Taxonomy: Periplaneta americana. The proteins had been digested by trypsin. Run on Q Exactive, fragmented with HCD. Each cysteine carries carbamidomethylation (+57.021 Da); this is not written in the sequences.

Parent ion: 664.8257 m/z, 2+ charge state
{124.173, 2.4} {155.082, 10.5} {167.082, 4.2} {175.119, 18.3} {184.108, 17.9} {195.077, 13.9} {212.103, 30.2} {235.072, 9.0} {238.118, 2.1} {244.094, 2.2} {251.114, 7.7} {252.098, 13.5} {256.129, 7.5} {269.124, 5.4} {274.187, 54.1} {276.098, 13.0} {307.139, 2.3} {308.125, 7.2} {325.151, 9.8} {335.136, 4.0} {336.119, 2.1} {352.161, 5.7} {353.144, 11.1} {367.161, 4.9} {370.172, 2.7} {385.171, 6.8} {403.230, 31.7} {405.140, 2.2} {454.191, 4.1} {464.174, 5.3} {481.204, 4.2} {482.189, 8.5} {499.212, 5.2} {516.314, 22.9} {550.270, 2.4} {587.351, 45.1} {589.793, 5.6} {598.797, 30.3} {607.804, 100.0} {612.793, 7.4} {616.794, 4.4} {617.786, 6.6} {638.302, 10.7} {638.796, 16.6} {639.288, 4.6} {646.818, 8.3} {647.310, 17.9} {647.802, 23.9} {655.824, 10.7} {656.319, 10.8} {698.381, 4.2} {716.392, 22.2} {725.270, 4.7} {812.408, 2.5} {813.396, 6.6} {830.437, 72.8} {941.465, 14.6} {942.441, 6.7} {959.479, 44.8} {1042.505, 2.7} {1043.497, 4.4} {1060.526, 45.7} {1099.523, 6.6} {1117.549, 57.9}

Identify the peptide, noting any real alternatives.
NPGTENEAIEVR - confident, 99%

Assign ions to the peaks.
155.082 -> int. PG; 175.119 -> y1; 184.108 -> a2; 195.077 -> b2-NH3; 212.103 -> b2; 238.118 -> int. PGT-H2O; 244.094 -> int. EN; 251.114 -> b3-H2O; 252.098 -> b3-NH3; 256.129 -> int. PGT; 269.124 -> b3; 274.187 -> y2; 352.161 -> b4-H2O; 353.144 -> b4-NH3; 370.172 -> b4; 385.171 -> int. PGTE; 403.230 -> y3; 481.204 -> b5-H2O; 482.189 -> b5-NH3; 499.212 -> b5; 516.314 -> y4; 550.270 -> y10-H2O²⁺; 587.351 -> y5; 598.797 -> y11-H2O²⁺; 607.804 -> y11²⁺; 655.824 -> p-H2O²⁺; 656.319 -> p-NH3²⁺; 698.381 -> y6-H2O; 716.392 -> y6; 725.270 -> b7-NH3; 830.437 -> y7; 941.465 -> y8-H2O; 959.479 -> y8; 1043.497 -> y9-NH3; 1060.526 -> y9; 1117.549 -> y10

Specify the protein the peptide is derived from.
Uncharacterized protein (ANN_00955, A0ABQ8TUP0), residues 67 to 78.

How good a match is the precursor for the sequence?
Error 0.0 ppm vs. calculated m/z 664.8257.